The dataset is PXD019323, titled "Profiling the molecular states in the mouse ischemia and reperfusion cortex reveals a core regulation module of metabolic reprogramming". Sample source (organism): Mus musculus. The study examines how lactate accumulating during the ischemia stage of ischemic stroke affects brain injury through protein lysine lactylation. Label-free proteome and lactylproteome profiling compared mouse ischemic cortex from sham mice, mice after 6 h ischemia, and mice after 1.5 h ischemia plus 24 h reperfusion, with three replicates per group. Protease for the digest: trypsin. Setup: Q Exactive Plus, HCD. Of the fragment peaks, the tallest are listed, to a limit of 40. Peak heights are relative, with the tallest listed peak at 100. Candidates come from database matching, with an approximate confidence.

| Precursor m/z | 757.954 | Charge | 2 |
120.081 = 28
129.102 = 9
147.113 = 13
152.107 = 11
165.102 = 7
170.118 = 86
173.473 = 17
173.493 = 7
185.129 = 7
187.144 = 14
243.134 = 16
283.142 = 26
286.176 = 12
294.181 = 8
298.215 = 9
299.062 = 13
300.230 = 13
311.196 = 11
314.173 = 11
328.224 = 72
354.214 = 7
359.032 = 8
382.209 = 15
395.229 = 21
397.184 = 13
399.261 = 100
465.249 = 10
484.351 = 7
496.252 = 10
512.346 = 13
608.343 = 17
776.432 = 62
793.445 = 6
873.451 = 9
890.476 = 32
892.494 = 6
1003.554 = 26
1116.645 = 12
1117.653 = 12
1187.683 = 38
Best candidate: LK(+86.04)ALINPANVTFK
Probability correct: 90%
Other possibilities: -
PTMs: hydroxyisobutyrylation on K2; Elemental formula: C71H119N17O19; Calculated monoisotopic mass: 1513.8868 Da; Backbone bonds with an ion: 9 of 12; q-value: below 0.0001; Protein match: Acyl-protein thioesterase 1 (Lypla1, P97823); Organism: Mus musculus; Observed mass: 1513.893 Da; Residues whose order the peaks leave open: L1-K2, P7-A8, N9-V10
Identified fragments: 120.081 is immonium F | 129.102 is y1-H2O+ | 147.113 is y1+ | 185.129 is int AL | 283.142 is int NPA | 286.176 is int K(+86.04)A | 294.181 is y2+ | 298.215 is int ALI | 300.230 is a2+ | 311.196 is b2-NH3+ | 328.224 is b2+ | 382.209 is int PANV | 395.229 is y3+ | 397.184 is int NPAN | 399.261 is b3+ | 484.351 is a4+ | 512.346 is b4+ | 608.343 is y5+ | 776.432 is y7+ | 873.451 is y8-NH3+ | 890.476 is y8+ | 1003.554 is y9+ | 1116.645 is y10+ | 1117.653 is y10+ 13C | 1187.683 is y11+